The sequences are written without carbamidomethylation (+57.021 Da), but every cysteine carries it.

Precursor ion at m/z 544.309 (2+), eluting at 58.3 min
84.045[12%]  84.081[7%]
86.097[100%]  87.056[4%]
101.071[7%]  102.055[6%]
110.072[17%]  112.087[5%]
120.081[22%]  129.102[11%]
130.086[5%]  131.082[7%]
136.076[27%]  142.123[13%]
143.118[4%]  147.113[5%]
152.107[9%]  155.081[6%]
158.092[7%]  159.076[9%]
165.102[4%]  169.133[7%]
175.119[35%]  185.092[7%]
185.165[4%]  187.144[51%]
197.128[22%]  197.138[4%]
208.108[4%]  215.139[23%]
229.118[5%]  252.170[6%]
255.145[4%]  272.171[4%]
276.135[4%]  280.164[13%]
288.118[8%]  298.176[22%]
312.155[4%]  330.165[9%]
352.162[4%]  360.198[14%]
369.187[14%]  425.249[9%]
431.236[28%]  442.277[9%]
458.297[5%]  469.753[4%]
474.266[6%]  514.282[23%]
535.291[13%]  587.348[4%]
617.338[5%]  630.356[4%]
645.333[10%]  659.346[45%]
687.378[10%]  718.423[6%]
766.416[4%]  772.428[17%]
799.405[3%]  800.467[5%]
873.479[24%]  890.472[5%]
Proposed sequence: LTTLDIAANR
Reliability: 0.99
Not ruled out: none
Chemical formula: C46H82N14O16
Monoisotopic mass: 1086.6033 Da
Intensity explained: 52%
Bonds covered: 6 of 9
Source protein: Protein phosphatase 1 regulatory subunit 7 (ppp1r7, A0A8C4EBE5)
Residues: 261-270
Observed mass: 1086.603 Da
Residues whose order the peaks leave open: L1-T2, D5-I6, A8-N9
Fragment annotation:
mz,ion
86.097,L/I immonium
87.056,N immonium
112.087,R-NH3 immonium
158.092,y1-NH3
175.119,y1
187.144,a2
197.128,b2-H2O
215.139,b2
229.118,internal LD
298.176,b3-H2O
312.155,internal TLD-H2O
330.165,internal TLD
360.198,y3
431.236,y4
659.346,y6
772.428,y7
873.479,y8

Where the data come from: The origin of the sample is Dicentrarchus labrax. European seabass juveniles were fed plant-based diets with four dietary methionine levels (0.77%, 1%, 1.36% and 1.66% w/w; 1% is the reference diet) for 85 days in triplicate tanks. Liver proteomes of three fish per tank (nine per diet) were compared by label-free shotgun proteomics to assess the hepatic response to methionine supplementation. The proteins were cleaved with trypsin. The mass spectrometer was Q Exactive.